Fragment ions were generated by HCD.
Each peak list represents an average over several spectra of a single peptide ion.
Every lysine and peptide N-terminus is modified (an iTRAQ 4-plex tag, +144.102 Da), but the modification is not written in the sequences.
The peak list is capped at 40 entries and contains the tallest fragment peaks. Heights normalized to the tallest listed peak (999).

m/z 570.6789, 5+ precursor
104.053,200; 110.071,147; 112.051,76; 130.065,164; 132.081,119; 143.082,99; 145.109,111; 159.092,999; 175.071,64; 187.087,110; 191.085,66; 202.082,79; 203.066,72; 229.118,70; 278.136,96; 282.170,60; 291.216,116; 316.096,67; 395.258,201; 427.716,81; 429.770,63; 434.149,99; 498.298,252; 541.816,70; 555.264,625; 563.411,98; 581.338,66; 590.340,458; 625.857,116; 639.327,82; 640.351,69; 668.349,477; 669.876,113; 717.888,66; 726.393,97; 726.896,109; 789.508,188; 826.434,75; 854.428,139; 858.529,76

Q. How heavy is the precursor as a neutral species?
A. Neutral mass: 2848.358 Da; formula: (m/z − 1.00728) × 5.

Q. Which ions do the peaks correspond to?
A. 291.216 [y1], 563.411 [y2], 789.508 [y4], 395.258 [y4(2+)], 639.327 [y8(2+)], 282.170 [b1], 555.264 [b4], 278.136 [b4(2+)], 668.349 [b5], 854.428 [b6], 427.716 [b6(2+)], 858.529 [y5-H3PO4], 429.770 [y5-H3PO4(2+)], 498.298 [y6-H3PO4(2+)], 541.816 [y7-H3PO4(2+)], 590.340 [y8-H3PO4(2+)], 625.857 [y9-H3PO4(2+)], 726.393 [y11-H3PO4(2+)], 640.351 [a5], 826.434 [a6], 175.071 [int. DS-CO], 202.082 [int. NS], 203.066 [int. DS], 229.118 [int. DL], 104.053 [imm. M], 110.071 [imm. H], 159.092 [imm. W], 145.109 [whole tag], 726.896 [y11-H3PO4(2+) 13C]

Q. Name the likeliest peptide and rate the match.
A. HGTDLWIDSMNSAPSHS[Phospho]PEKK (confident)

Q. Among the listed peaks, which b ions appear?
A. b1, b4, b5 and b6.

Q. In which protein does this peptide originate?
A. ADP-ribosylation factor GTPase-activating protein 2 (Arfgap2, Q99K28), residues 129 to 149.

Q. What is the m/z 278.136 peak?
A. Identity of m/z 278.136: b4(2+) - the first 4 residues (HGTD), charge 2+.